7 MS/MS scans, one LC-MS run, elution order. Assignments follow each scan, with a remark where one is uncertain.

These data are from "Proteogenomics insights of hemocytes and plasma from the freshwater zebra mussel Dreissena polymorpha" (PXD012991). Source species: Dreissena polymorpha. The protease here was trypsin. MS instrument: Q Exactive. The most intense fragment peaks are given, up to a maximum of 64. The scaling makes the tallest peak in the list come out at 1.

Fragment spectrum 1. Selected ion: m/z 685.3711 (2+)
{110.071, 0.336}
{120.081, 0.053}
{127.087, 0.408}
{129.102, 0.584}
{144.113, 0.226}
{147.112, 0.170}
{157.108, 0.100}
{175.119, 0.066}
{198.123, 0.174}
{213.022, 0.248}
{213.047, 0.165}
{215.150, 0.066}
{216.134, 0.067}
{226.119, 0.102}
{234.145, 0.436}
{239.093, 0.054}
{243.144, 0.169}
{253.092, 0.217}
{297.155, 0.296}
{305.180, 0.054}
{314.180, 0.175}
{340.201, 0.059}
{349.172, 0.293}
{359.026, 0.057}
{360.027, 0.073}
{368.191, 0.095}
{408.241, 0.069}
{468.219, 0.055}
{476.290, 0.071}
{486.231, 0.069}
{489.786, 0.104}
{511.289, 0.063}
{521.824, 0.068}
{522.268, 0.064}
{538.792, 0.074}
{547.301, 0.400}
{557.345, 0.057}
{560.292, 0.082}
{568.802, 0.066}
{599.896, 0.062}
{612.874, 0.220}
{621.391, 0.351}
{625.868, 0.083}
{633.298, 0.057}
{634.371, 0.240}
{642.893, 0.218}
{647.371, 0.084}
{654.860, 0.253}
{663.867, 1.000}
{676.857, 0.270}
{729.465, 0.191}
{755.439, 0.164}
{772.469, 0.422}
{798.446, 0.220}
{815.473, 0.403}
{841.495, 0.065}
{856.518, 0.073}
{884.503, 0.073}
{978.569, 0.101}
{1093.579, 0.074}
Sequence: RPAIK[Carbamyl]QFHDSK [0.70]
Identified fragments:
{110.071, 0.336} (Imm-H)
{120.081, 0.053} (Imm-F)
{127.087, 0.408} (unknown)
{129.102, 0.584} (y1-H2O)
{144.113, 0.226} (unknown)
{147.112, 0.170} (y1)
{157.108, 0.100} (unknown)
{175.119, 0.066} (unknown)
{198.123, 0.174} (unknown)
{213.022, 0.248} (unknown)
{213.047, 0.165} (unknown)
{215.150, 0.066} (unknown)
{216.134, 0.067} (y2-H2O)
{226.119, 0.102} (unknown)
{234.145, 0.436} (y2)
{239.093, 0.054} (unknown)
{243.144, 0.169} (unknown)
{253.092, 0.217} (unknown)
{297.155, 0.296} (unknown)
{305.180, 0.054} (unknown)
{314.180, 0.175} (unknown)
{340.201, 0.059} (unknown)
{349.172, 0.293} (y3)
{359.026, 0.057} (unknown)
{360.027, 0.073} (unknown)
{368.191, 0.095} (unknown)
{408.241, 0.069} (unknown)
{468.219, 0.055} (y4-H2O)
{476.290, 0.071} (unknown)
{486.231, 0.069} (y4)
{489.786, 0.104} (unknown)
{511.289, 0.063} (b8 2+)
{521.824, 0.068} (unknown)
{522.268, 0.064} (unknown)
{538.792, 0.074} (unknown)
{547.301, 0.400} (unknown)
{557.345, 0.057} (unknown)
{560.292, 0.082} (b9-NH3 2+)
{568.802, 0.066} (b9 2+)
{599.896, 0.062} (unknown)
{612.874, 0.220} (unknown)
{621.391, 0.351} (unknown)
{625.868, 0.083} (unknown)
{633.298, 0.057} (y5)
{634.371, 0.240} (unknown)
{642.893, 0.218} (unknown)
{647.371, 0.084} (unknown)
{654.860, 0.253} (unknown)
{663.867, 1.000} (unknown)
{676.857, 0.270} (precursor-NH3 2+)
{729.465, 0.191} (unknown)
{755.439, 0.164} (unknown)
{772.469, 0.422} (unknown)
{798.446, 0.220} (unknown)
{815.473, 0.403} (unknown)
{841.495, 0.065} (unknown)
{856.518, 0.073} (a7)
{884.503, 0.073} (b7)
{978.569, 0.101} (unknown)
{1093.579, 0.074} (unknown)

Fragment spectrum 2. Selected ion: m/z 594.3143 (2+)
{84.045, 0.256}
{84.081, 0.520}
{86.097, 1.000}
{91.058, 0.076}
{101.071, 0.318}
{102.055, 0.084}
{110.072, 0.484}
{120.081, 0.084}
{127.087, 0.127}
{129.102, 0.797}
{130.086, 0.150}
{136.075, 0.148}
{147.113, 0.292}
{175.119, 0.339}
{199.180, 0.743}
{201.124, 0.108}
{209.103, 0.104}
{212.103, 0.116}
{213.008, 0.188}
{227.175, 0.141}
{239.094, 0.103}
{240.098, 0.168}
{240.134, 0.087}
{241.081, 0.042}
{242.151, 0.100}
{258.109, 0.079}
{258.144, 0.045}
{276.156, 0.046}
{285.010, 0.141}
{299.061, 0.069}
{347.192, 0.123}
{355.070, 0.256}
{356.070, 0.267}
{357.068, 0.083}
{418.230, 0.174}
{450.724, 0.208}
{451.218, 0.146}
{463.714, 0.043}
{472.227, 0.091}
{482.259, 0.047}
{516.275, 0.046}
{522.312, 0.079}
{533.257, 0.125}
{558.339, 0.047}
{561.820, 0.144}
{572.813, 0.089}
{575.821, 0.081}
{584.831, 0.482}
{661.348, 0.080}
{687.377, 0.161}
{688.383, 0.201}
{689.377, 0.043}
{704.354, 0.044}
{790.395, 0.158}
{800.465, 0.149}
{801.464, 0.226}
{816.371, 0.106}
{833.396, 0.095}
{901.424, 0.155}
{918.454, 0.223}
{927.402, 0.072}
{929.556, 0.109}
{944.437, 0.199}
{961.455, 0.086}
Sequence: LLQEK[Carbamyl]DAAEK [0.85]
Identified fragments:
{84.045, 0.256} (Imm-E-H2O)
{84.081, 0.520} (Imm-K-NH3)
{86.097, 1.000} (Imm-L/I)
{91.058, 0.076} (unknown)
{101.071, 0.318} (Imm-Q)
{102.055, 0.084} (Imm-E)
{110.072, 0.484} (unknown)
{120.081, 0.084} (unknown)
{127.087, 0.127} (unknown)
{129.102, 0.797} (y1-H2O)
{130.086, 0.150} (y1-NH3)
{136.075, 0.148} (unknown)
{147.113, 0.292} (y1)
{175.119, 0.339} (unknown)
{199.180, 0.743} (a2)
{201.124, 0.108} (unknown)
{209.103, 0.104} (unknown)
{212.103, 0.116} (unknown)
{213.008, 0.188} (unknown)
{227.175, 0.141} (b2)
{239.094, 0.103} (unknown)
{240.098, 0.168} (unknown)
{240.134, 0.087} (unknown)
{241.081, 0.042} (unknown)
{242.151, 0.100} (unknown)
{258.109, 0.079} (internal-DAA)
{258.144, 0.045} (y2-H2O)
{276.156, 0.046} (y2)
{285.010, 0.141} (unknown)
{299.061, 0.069} (unknown)
{347.192, 0.123} (y3)
{355.070, 0.256} (unknown)
{356.070, 0.267} (unknown)
{357.068, 0.083} (unknown)
{418.230, 0.174} (y4)
{450.724, 0.208} (unknown)
{451.218, 0.146} (unknown)
{463.714, 0.043} (unknown)
{472.227, 0.091} (y8-H2O 2+)
{482.259, 0.047} (unknown)
{516.275, 0.046} (unknown)
{522.312, 0.079} (unknown)
{533.257, 0.125} (y5)
{558.339, 0.047} (unknown)
{561.820, 0.144} (unknown)
{572.813, 0.089} (unknown)
{575.821, 0.081} (unknown)
{584.831, 0.482} (unknown)
{661.348, 0.080} (unknown)
{687.377, 0.161} (unknown)
{688.383, 0.201} (unknown)
{689.377, 0.043} (unknown)
{704.354, 0.044} (y6)
{790.395, 0.158} (unknown)
{800.465, 0.149} (unknown)
{801.464, 0.226} (unknown)
{816.371, 0.106} (y7-NH3)
{833.396, 0.095} (y7)
{901.424, 0.155} (unknown)
{918.454, 0.223} (unknown)
{927.402, 0.072} (unknown)
{929.556, 0.109} (unknown)
{944.437, 0.199} (y8-NH3)
{961.455, 0.086} (y8)

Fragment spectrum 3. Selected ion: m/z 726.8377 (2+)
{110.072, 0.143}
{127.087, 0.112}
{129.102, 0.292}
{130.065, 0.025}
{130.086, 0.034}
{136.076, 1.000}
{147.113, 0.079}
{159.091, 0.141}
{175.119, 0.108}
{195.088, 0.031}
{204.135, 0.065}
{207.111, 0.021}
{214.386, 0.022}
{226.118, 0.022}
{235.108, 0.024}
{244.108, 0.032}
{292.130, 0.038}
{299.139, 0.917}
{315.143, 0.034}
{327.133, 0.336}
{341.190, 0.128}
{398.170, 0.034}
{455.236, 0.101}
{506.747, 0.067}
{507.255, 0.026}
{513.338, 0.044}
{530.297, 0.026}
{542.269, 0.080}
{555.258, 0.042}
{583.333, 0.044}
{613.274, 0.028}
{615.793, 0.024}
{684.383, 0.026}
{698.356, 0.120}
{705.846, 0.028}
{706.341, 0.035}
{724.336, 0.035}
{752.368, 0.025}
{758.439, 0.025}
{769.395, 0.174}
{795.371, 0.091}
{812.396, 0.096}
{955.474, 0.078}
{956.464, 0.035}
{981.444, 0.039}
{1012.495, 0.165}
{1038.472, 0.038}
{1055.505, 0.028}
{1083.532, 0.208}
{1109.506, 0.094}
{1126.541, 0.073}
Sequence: not identified

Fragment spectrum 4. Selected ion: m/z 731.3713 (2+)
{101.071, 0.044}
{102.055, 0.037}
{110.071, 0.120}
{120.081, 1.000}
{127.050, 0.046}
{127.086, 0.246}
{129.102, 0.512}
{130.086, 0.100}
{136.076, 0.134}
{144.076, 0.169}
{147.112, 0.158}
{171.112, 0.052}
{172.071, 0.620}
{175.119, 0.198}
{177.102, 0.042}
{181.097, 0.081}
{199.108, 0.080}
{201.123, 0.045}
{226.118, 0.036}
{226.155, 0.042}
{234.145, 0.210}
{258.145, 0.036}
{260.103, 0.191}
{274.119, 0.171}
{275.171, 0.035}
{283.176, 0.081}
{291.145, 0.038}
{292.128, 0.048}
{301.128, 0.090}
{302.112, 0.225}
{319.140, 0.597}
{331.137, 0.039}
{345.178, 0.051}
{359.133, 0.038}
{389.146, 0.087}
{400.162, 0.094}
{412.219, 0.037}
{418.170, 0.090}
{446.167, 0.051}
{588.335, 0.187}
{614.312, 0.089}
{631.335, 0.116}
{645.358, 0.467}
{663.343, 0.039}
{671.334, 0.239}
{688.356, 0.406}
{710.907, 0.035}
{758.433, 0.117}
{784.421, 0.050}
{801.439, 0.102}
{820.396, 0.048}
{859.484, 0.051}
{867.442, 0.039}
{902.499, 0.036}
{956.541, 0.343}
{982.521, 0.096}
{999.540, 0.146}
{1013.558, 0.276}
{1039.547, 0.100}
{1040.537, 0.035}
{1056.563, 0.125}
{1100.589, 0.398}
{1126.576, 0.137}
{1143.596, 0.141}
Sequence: NGFSGPTLGPK[Carbamyl]ESK [0.85]
Identified fragments:
{101.071, 0.044} (unknown)
{102.055, 0.037} (Imm-E)
{110.071, 0.120} (unknown)
{120.081, 1.000} (Imm-F)
{127.050, 0.046} (unknown)
{127.086, 0.246} (unknown)
{129.102, 0.512} (y1-H2O)
{130.086, 0.100} (y1-NH3)
{136.076, 0.134} (unknown)
{144.076, 0.169} (a2)
{147.112, 0.158} (y1)
{171.112, 0.052} (internal-LG)
{172.071, 0.620} (b2)
{175.119, 0.198} (unknown)
{177.102, 0.042} (unknown)
{181.097, 0.081} (internal-PT-H2O)
{199.108, 0.080} (internal-PT)
{201.123, 0.045} (unknown)
{226.118, 0.036} (unknown)
{226.155, 0.042} (unknown)
{234.145, 0.210} (y2)
{258.145, 0.036} (unknown)
{260.103, 0.191} (unknown)
{274.119, 0.171} (internal-GFS-H2O)
{275.171, 0.035} (unknown)
{283.176, 0.081} (unknown)
{291.145, 0.038} (a3)
{292.128, 0.048} (internal-GFS)
{301.128, 0.090} (b3-H2O)
{302.112, 0.225} (b3-NH3)
{319.140, 0.597} (b3)
{331.137, 0.039} (unknown)
{345.178, 0.051} (y3-H2O)
{359.133, 0.038} (unknown)
{389.146, 0.087} (b4-NH3)
{400.162, 0.094} (unknown)
{412.219, 0.037} (unknown)
{418.170, 0.090} (unknown)
{446.167, 0.051} (b5-NH3)
{588.335, 0.187} (unknown)
{614.312, 0.089} (y5-NH3)
{631.335, 0.116} (y5)
{645.358, 0.467} (unknown)
{663.343, 0.039} (unknown)
{671.334, 0.239} (y6-NH3)
{688.356, 0.406} (y6)
{710.907, 0.035} (unknown)
{758.433, 0.117} (unknown)
{784.421, 0.050} (y7-NH3)
{801.439, 0.102} (y7)
{820.396, 0.048} (unknown)
{859.484, 0.051} (unknown)
{867.442, 0.039} (unknown)
{902.499, 0.036} (y8)
{956.541, 0.343} (unknown)
{982.521, 0.096} (y9-NH3)
{999.540, 0.146} (y9)
{1013.558, 0.276} (unknown)
{1039.547, 0.100} (y10-NH3)
{1040.537, 0.035} (unknown)
{1056.563, 0.125} (y10)
{1100.589, 0.398} (unknown)
{1126.576, 0.137} (y11-NH3)
{1143.596, 0.141} (y11)

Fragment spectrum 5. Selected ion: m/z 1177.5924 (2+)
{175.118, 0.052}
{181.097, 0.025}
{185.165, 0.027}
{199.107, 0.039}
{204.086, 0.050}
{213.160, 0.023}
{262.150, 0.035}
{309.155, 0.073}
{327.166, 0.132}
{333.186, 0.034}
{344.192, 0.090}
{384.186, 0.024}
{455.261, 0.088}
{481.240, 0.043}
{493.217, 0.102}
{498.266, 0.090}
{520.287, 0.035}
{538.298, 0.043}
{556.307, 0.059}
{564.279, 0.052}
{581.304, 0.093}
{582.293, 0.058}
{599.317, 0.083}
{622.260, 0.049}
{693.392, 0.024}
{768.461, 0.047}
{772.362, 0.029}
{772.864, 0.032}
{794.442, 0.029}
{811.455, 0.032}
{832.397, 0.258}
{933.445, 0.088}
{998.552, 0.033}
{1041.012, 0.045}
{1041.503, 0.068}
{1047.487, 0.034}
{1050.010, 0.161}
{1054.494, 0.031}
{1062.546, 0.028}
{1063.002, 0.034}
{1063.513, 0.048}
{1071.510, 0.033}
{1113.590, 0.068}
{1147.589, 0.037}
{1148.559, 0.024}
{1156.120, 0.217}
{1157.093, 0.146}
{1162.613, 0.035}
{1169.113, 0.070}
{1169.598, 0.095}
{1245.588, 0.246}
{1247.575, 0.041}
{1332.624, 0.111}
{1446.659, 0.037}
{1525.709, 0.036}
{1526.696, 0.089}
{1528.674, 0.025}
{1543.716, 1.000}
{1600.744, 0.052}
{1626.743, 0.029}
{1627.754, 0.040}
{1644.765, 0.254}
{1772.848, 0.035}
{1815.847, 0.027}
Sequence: VLPTQK[Carbamyl]TPNSPTNTPLEC[Carbamidomethyl]ASR [0.65] or [Carbamyl]-VLPTQKTPNSPTNTPLEC[Carbamidomethyl]ASR [0.25]
Identified fragments (first sequence):
{175.118, 0.052} (y1)
{181.097, 0.025} (internal-PT-H2O)
{185.165, 0.027} (a2)
{199.107, 0.039} (internal-PT)
{204.086, 0.050} (unknown)
{213.160, 0.023} (b2)
{262.150, 0.035} (y2)
{309.155, 0.073} (internal-PTQ-H2O)
{327.166, 0.132} (internal-PTQ)
{333.186, 0.034} (y3)
{344.192, 0.090} (unknown)
{384.186, 0.024} (unknown)
{455.261, 0.088} (unknown)
{481.240, 0.043} (unknown)
{493.217, 0.102} (y4)
{498.266, 0.090} (internal-PTQK[Carbamyl])
{520.287, 0.035} (unknown)
{538.298, 0.043} (unknown)
{556.307, 0.059} (unknown)
{564.279, 0.052} (unknown)
{581.304, 0.093} (unknown)
{582.293, 0.058} (unknown)
{599.317, 0.083} (internal-PTQK[Carbamyl]T)
{622.260, 0.049} (y5)
{693.392, 0.024} (b6-NH3)
{768.461, 0.047} (unknown)
{772.362, 0.029} (y14 2+)
{772.864, 0.032} (y14 2+ isotope)
{794.442, 0.029} (b7-NH3)
{811.455, 0.032} (unknown)
{832.397, 0.258} (y7)
{933.445, 0.088} (y8)
{998.552, 0.033} (unknown)
{1041.012, 0.045} (unknown)
{1041.503, 0.068} (unknown)
{1047.487, 0.034} (y9)
{1050.010, 0.161} (unknown)
{1054.494, 0.031} (unknown)
{1062.546, 0.028} (unknown)
{1063.002, 0.034} (y19-NH3 2+)
{1063.513, 0.048} (y19-NH3 2+ isotope)
{1071.510, 0.033} (y19 2+)
{1113.590, 0.068} (unknown)
{1147.589, 0.037} (unknown)
{1148.559, 0.024} (unknown)
{1156.120, 0.217} (unknown)
{1157.093, 0.146} (unknown)
{1162.613, 0.035} (unknown)
{1169.113, 0.070} (unknown)
{1169.598, 0.095} (unknown)
{1245.588, 0.246} (y11)
{1247.575, 0.041} (unknown)
{1332.624, 0.111} (y12)
{1446.659, 0.037} (y13)
{1525.709, 0.036} (y14-H2O)
{1526.696, 0.089} (y14-NH3)
{1528.674, 0.025} (unknown)
{1543.716, 1.000} (y14)
{1600.744, 0.052} (unknown)
{1626.743, 0.029} (y15-H2O)
{1627.754, 0.040} (y15-H2O isotope)
{1644.765, 0.254} (y15)
{1772.848, 0.035} (unknown)
{1815.847, 0.027} (y16)

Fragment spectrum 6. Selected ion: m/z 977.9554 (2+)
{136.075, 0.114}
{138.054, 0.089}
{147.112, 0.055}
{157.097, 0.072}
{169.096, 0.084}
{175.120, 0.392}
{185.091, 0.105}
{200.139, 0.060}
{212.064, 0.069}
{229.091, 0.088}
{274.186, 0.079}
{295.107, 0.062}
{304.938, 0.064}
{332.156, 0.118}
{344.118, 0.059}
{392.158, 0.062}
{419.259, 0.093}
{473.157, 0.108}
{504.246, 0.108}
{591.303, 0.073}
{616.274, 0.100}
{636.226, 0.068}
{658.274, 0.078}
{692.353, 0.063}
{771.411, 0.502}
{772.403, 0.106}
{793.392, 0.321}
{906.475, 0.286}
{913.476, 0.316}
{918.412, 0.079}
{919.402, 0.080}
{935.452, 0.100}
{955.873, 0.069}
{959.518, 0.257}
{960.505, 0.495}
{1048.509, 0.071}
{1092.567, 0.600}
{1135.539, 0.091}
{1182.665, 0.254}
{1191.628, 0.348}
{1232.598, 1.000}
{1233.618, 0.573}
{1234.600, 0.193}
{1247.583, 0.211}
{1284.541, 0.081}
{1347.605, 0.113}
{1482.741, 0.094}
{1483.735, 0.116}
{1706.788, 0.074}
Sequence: SPFM[Oxidation]QDPSGGYPGLNQSR at M+1 [0.90]
Identified fragments:
{136.075, 0.114} (Imm-Y)
{138.054, 0.089} (unknown)
{147.112, 0.055} (unknown)
{157.097, 0.072} (a2)
{169.096, 0.084} (unknown)
{175.120, 0.392} (y1)
{185.091, 0.105} (b2)
{200.139, 0.060} (unknown)
{212.064, 0.069} (unknown)
{229.091, 0.088} (unknown)
{274.186, 0.079} (unknown)
{295.107, 0.062} (unknown)
{304.938, 0.064} (unknown)
{332.156, 0.118} (b3)
{344.118, 0.059} (unknown)
{392.158, 0.062} (internal-PFM[Oxidation])
{419.259, 0.093} (unknown)
{473.157, 0.108} (unknown)
{504.246, 0.108} (y4)
{591.303, 0.073} (unknown)
{616.274, 0.100} (unknown)
{636.226, 0.068} (unknown)
{658.274, 0.078} (b6-CH4SO)
{692.353, 0.063} (unknown)
{771.411, 0.502} (y7)
{772.403, 0.106} (unknown)
{793.392, 0.321} (unknown)
{906.475, 0.286} (unknown)
{913.476, 0.316} (unknown)
{918.412, 0.079} (unknown)
{919.402, 0.080} (unknown)
{935.452, 0.100} (unknown)
{955.873, 0.069} (unknown)
{959.518, 0.257} (unknown)
{960.505, 0.495} (unknown)
{1048.509, 0.071} (y10)
{1092.567, 0.600} (unknown)
{1135.539, 0.091} (y11)
{1182.665, 0.254} (unknown)
{1191.628, 0.348} (unknown)
{1232.598, 1.000} (y12)
{1233.618, 0.573} (unknown)
{1234.600, 0.193} (unknown)
{1247.583, 0.211} (unknown)
{1284.541, 0.081} (unknown)
{1347.605, 0.113} (y13)
{1482.741, 0.094} (unknown)
{1483.735, 0.116} (unknown)
{1706.788, 0.074} (unknown)

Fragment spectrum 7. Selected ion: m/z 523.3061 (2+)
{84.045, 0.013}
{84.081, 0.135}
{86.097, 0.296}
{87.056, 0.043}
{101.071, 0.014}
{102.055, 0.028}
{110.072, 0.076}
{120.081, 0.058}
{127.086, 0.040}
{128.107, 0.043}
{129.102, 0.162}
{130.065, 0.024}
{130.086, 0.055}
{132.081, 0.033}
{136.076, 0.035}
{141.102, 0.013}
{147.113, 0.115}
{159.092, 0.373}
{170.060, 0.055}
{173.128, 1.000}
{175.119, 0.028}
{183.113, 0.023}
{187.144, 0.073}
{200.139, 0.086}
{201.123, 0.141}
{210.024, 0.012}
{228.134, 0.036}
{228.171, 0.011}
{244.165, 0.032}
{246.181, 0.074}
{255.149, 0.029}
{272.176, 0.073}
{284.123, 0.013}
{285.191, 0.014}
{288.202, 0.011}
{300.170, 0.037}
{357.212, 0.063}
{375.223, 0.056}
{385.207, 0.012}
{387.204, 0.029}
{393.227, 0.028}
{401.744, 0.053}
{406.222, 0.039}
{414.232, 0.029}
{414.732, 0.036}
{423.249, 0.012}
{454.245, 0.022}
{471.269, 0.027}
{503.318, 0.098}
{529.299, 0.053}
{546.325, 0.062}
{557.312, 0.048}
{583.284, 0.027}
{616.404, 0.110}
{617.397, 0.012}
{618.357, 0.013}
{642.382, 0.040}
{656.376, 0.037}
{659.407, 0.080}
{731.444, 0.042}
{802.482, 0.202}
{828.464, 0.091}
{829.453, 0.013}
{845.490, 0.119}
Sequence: SIWLK[Carbamyl]EVK [0.90]
Identified fragments:
{84.045, 0.013} (Imm-E-H2O)
{84.081, 0.135} (Imm-K-NH3)
{86.097, 0.296} (Imm-L/I)
{87.056, 0.043} (unknown)
{101.071, 0.014} (unknown)
{102.055, 0.028} (Imm-E)
{110.072, 0.076} (unknown)
{120.081, 0.058} (unknown)
{127.086, 0.040} (unknown)
{128.107, 0.043} (unknown)
{129.102, 0.162} (y1-H2O)
{130.065, 0.024} (unknown)
{130.086, 0.055} (y1-NH3)
{132.081, 0.033} (unknown)
{136.076, 0.035} (unknown)
{141.102, 0.013} (unknown)
{147.113, 0.115} (y1)
{159.092, 0.373} (Imm-W)
{170.060, 0.055} (unknown)
{173.128, 1.000} (a2)
{175.119, 0.028} (unknown)
{183.113, 0.023} (b2-H2O)
{187.144, 0.073} (unknown)
{200.139, 0.086} (unknown)
{201.123, 0.141} (b2)
{210.024, 0.012} (unknown)
{228.134, 0.036} (unknown)
{228.171, 0.011} (y2-H2O)
{244.165, 0.032} (unknown)
{246.181, 0.074} (y2)
{255.149, 0.029} (unknown)
{272.176, 0.073} (internal-IW-CO)
{284.123, 0.013} (unknown)
{285.191, 0.014} (internal-LK[Carbamyl])
{288.202, 0.011} (unknown)
{300.170, 0.037} (internal-IW)
{357.212, 0.063} (y3-H2O)
{375.223, 0.056} (y3)
{385.207, 0.012} (unknown)
{387.204, 0.029} (b3)
{393.227, 0.028} (unknown)
{401.744, 0.053} (unknown)
{406.222, 0.039} (unknown)
{414.232, 0.029} (internal-LK[Carbamyl]E)
{414.732, 0.036} (y6-NH3 2+)
{423.249, 0.012} (y6 2+)
{454.245, 0.022} (unknown)
{471.269, 0.027} (internal-WLK[Carbamyl])
{503.318, 0.098} (unknown)
{529.299, 0.053} (y4-NH3)
{546.325, 0.062} (y4)
{557.312, 0.048} (unknown)
{583.284, 0.027} (unknown)
{616.404, 0.110} (unknown)
{617.397, 0.012} (unknown)
{618.357, 0.013} (unknown)
{642.382, 0.040} (y5-NH3)
{656.376, 0.037} (unknown)
{659.407, 0.080} (y5)
{731.444, 0.042} (unknown)
{802.482, 0.202} (unknown)
{828.464, 0.091} (y6-NH3)
{829.453, 0.013} (unknown)
{845.490, 0.119} (y6)